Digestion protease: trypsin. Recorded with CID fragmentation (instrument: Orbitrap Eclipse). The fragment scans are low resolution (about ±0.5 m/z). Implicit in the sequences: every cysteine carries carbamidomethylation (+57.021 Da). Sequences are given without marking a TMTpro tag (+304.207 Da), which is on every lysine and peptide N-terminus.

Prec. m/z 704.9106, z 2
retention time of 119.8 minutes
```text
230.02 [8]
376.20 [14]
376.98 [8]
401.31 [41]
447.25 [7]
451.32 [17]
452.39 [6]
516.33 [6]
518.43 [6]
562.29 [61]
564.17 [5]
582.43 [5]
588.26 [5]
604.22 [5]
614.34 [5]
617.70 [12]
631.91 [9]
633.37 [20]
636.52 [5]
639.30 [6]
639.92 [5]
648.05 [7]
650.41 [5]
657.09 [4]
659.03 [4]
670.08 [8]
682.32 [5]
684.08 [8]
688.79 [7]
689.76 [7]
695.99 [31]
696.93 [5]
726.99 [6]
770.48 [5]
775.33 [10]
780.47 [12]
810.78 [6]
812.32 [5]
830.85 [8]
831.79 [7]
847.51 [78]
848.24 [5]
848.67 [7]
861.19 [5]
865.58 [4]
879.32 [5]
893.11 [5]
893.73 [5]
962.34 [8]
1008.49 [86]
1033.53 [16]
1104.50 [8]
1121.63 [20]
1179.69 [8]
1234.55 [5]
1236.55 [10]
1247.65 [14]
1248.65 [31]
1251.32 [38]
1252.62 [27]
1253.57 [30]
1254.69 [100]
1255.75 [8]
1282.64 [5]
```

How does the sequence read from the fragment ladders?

With m/z 704.9106 and charge 2+, the precursor has a neutral mass of 1407.807 Da.

y series from the C-terminal end, starting value H2O + H+ (19.018):
y(n) 401.31: +382.29 = a stretch of undetermined residues
y(n) 516.33: +115.02 = D
y(n) 847.51: +331.18 = a stretch of undetermined residues
y(n) 962.34: +114.83 = D
y(n) 1033.53: +71.19 = A
Difference between MH+ and the last y ion: 375.28 = A with the terminal +304.21

b series, N-terminal end first, starting from the mass of a proton (1.007):
b1 376.20: +375.19 = A with the terminal +304.21
b2 447.25: +71.05 = A
b3 562.29: +115.04 = D
b4 633.37: +71.08 = A
b5 780.47: +147.10 = F
b7 1008.49: +228.02 = a gap that fits D + L/I, or E + V, or M + P, or N + N (order open)
b8 1121.63: +113.14 = L/I
b9 1234.55: +112.92 = L/I
MH+ minus water minus the last b ion: 156.25 = R

b 780.47 plus y 516.33 differs from the neutral mass plus two protons by 113.02 = L/I

Spectrum assigned to AADAFLDLIR (calc. 1407.805 Da). The masses do not tell L from I, so that choice is not read from the ladders.

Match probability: 0.99
Interpreted peaks:
1008.49  b7
847.51  y7
562.29  b3
401.31  y3
695.99  precursor-H2O^2
1121.63  b8
633.37  b4
1033.53  y9
376.20  b1
780.47  b5
962.34  y8
447.25  b2
516.33  y4
1234.55  b9
865.58  a6